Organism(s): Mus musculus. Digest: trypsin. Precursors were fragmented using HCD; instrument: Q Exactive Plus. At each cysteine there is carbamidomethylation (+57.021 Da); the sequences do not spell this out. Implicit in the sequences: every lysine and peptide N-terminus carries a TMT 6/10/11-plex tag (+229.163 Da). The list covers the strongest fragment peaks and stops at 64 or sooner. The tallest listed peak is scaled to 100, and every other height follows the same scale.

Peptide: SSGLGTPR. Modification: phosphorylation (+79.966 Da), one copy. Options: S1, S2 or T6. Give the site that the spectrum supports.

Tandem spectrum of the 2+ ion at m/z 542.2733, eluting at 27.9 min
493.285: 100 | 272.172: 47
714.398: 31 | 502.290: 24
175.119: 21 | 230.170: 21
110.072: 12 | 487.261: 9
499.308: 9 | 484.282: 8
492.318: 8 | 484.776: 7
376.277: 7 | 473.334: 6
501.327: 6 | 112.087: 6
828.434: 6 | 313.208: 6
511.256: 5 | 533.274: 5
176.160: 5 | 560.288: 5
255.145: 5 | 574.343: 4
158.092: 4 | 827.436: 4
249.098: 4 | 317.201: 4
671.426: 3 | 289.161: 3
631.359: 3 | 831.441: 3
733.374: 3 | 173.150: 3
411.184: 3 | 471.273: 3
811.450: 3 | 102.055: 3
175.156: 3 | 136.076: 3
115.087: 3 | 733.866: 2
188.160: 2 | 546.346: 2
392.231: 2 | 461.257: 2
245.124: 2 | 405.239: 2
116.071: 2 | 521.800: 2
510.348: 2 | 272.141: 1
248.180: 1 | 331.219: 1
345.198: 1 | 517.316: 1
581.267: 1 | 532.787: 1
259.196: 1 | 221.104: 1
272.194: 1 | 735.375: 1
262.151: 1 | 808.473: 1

The answer is T6, corresponding to SSGLGT[Phospho]PR. ion(s): b3 at 461.257, b4 at 574.343 and b5 at 631.359 | fits: T6 | does not fit: S2. Supporting ion data: b1 at 317.201, b4 at 574.343 and b5 at 631.359. Fit: T6, not S1.

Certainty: almost certain, 99%
Marked peaks:
ion	m/z
imm. R-NH3	112.087
y1-NH3	158.092
y1	175.119
whole tag	230.170
y2-NH3	255.145
y2	272.172
b1	317.201
b3	461.257
p-H3PO4 2+	493.285
p-H2O 2+	533.274
a4	546.346
b4	574.343
b5	631.359
b6-H3PO4	714.398
b7-H3PO4	811.450